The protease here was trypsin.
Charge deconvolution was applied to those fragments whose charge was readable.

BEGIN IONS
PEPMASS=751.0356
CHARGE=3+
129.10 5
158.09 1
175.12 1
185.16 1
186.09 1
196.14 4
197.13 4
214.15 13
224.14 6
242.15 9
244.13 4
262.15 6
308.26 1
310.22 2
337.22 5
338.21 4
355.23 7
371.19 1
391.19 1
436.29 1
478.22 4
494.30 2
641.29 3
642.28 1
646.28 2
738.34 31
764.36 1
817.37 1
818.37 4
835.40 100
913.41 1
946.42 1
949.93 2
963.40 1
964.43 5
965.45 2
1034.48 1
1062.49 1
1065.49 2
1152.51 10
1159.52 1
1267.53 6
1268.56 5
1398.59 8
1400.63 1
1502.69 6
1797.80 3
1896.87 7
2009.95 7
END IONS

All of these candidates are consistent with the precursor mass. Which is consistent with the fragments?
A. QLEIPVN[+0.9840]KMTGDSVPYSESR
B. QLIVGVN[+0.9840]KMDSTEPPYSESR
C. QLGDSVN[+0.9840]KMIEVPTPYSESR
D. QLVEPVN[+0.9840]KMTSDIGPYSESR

QLIVGVN[+0.9840]KMDSTEPPYSESR, listed as B. Number of matched b and y ions: 9 for A, 17 for B, 8 for C and 8 for D.

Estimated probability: 0.85
Assignments:
y1-NH3 158.09
y1 175.12
a2 214.15
b2-H2O 224.14
b2 242.15
int(N[+0.9840]K) 244.13
y2 262.15
b3-H2O 337.22
b3-NH3 338.21
b3 355.23
int(VGVN[+0.9840]) 371.19
y3 391.19
b4-H2O 436.29
y4 478.22
b5-NH3 494.30
y5 641.29
y6 738.34
y7-NH3 818.37
y7 835.40
y8-H2O 946.42
y8 964.43
y9 1065.49
y10 1152.51
y11 1267.53
y12 1398.59
y16 1797.80
y17 1896.87
y18 2009.95